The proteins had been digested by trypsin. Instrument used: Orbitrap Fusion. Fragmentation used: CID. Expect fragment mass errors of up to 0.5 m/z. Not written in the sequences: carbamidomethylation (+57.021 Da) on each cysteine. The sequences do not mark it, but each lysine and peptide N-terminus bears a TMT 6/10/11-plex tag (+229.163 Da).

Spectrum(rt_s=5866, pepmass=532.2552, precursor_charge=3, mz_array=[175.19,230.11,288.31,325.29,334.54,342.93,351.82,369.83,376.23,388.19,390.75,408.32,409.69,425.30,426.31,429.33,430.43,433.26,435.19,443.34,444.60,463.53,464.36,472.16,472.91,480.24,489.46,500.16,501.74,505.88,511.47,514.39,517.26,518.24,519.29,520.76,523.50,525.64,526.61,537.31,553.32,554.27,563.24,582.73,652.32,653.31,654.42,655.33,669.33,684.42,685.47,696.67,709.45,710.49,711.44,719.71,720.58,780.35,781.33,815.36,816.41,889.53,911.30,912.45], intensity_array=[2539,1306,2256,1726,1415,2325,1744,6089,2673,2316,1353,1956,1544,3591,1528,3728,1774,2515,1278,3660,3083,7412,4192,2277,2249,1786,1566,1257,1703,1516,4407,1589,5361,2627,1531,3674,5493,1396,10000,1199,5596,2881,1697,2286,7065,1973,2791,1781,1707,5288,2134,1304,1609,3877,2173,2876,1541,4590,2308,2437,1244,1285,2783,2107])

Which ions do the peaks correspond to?
175.19 y1 | 288.31 y2 | 342.93 y5²⁺ | 408.32 y6²⁺ or y3-NH3 | 425.30 y3 | 472.16 y7²⁺ | 526.61 prec-H2O³⁺ | 537.31 b2 | 553.32 y4 | 652.32 b3 | 653.31 b3 isotope | 654.42 b8²⁺ | 684.42 y5 | 685.47 y5 isotope | 780.35 b4 | 781.33 b4 isotope | 815.36 y6 | 816.41 y6 isotope

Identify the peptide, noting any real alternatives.
FCDQMMQHLR (confidence 0.99)

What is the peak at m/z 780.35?
m/z 780.35 represents b4, namely the first 4 residues (FCDQ), charge 1+.

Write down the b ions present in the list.
b2, b3, b4 and b8.